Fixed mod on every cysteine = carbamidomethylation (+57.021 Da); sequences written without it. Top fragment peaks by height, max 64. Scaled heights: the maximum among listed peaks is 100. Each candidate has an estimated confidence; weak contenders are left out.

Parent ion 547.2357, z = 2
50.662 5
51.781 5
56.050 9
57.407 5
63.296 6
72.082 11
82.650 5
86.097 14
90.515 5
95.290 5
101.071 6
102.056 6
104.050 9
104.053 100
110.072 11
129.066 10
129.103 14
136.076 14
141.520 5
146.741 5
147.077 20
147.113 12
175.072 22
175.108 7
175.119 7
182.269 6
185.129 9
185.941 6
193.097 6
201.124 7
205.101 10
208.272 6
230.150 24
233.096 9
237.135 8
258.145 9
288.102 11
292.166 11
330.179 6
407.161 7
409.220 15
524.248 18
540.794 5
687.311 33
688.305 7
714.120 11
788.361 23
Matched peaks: y1 175.12; y3 409.22; y4 524.25; y5 687.31; y6 788.36; b2 175.07; b4 407.16; b3-18 288.10; a2 147.08; MT-28 internal 205.10; MT internal 233.10; immonium M 104.05; immonium Y 136.08
Best candidate: SSMTYDYAR
Reliability: firm
PTMs: none | Chemical formula: C46H68N12O17S | Theoretical neutral mass: 1092.4546 Da | Intensity explained: 51% | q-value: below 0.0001 | Protein: Presequence protease, mitochondrial (CNAG_01339, J9VMX9) | Position in protein: 957-965 | Species: Cryptococcus neoformans | Observed mass: 1092.457 Da | Residues the ladder does not order: Y7-A8

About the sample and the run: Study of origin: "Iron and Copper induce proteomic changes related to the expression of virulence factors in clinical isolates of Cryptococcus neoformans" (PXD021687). Derived from Cryptococcus neoformans VNI. The sample: strain: clinical isolate 2807 (VNI); material: cytoplasmic protein extract of yeast cells; medium: minimal medium. Proteolysis was carried out with trypsin. MS used: Q Exactive HF.